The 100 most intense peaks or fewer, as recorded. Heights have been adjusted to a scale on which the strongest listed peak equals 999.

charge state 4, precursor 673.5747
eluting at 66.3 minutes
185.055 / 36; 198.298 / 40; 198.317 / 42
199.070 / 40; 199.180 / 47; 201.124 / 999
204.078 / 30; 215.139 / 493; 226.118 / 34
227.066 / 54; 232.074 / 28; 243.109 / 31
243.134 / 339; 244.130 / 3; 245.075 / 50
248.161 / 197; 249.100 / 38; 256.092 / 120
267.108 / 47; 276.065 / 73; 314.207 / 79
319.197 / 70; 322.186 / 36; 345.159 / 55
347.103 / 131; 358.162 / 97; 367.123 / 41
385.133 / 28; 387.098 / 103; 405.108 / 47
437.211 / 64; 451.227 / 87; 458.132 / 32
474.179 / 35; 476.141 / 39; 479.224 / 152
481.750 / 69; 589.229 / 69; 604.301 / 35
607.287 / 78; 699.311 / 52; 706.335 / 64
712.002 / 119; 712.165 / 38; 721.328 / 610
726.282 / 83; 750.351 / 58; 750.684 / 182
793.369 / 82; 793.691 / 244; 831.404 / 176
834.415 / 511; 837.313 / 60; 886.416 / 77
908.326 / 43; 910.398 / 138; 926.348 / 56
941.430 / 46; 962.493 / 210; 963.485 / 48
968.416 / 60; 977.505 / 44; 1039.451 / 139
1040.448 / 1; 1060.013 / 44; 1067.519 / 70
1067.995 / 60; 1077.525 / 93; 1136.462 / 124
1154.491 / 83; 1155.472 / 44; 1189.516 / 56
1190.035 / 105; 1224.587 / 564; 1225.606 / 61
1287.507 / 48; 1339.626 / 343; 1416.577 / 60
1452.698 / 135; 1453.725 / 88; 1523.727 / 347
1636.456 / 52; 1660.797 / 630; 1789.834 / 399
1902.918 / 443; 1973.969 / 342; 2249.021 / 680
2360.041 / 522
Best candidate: SLIEDC[Carbamidomethyl]ALEHAIDFDKLNQC[Carbamidomethyl]ATK
ID confidence: 99%
Close rivals: none in contention
Chemical formula: C114H183N31O40S2 | Share of listed intensity explained: 77% | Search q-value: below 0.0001 | Neutral mass: 2690.270 Da | Order not shown by the fragments: S1-L2, T22-K23
Peak annotations:
m/z 201.124: b2
m/z 204.078: internal C[Carbamidomethyl]A-CO
m/z 215.139: internal IE-CO
m/z 227.066: internal ED-H2O
m/z 232.074: internal C[Carbamidomethyl]A
m/z 243.109: internal NQ
m/z 243.134: internal IE
m/z 244.130: internal DK
m/z 245.075: internal ED
m/z 248.161: y2
m/z 267.108: internal EH
m/z 276.065: internal DC[Carbamidomethyl]
m/z 314.207: b3
m/z 319.197: y3
m/z 322.186: internal HAI
m/z 345.159: internal C[Carbamidomethyl]AL
m/z 347.103: internal DC[Carbamidomethyl]A
m/z 358.162: internal IED
m/z 387.098: internal EDC[Carbamidomethyl]-H2O
m/z 405.108: internal EDC[Carbamidomethyl]
m/z 437.211: internal HAID
m/z 451.227: internal ALEH
m/z 476.141: internal EDC[Carbamidomethyl]A
m/z 479.224: y4
m/z 481.750: y8^2+
m/z 604.301: y10-NH3^2+
m/z 607.287: y5
m/z 712.002: y18^3+
m/z 721.328: y6
m/z 750.351: y19^3+
m/z 793.369: y20^3+
m/z 834.415: y7
m/z 886.416: y15-H2O^2+
m/z 962.493: y8
m/z 1067.519: y18^2+
m/z 1077.525: y9
m/z 1189.516: y20^2+
m/z 1224.587: y10
m/z 1339.626: y11
m/z 1452.698: y12
m/z 1523.727: y13
m/z 1660.797: y14
m/z 1789.834: y15
m/z 1902.918: y16
m/z 1973.969: y17
m/z 2249.021: y19
m/z 2360.041: y20-H2O

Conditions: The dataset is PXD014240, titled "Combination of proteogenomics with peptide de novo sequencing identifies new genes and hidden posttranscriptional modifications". Origin (species): Sordaria macrospora. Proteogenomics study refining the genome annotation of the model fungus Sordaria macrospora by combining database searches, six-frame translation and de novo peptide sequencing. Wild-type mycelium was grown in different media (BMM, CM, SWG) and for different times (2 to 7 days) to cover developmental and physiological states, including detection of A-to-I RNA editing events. Recorded for this sample: strain: R19027 (wild type); genotype: wild type; genome: PRJNA391581; material: mycelium; time: 7 days; medium: BMM liquid medium; method: trypsin digestion, pH 8. The digestion used trypsin.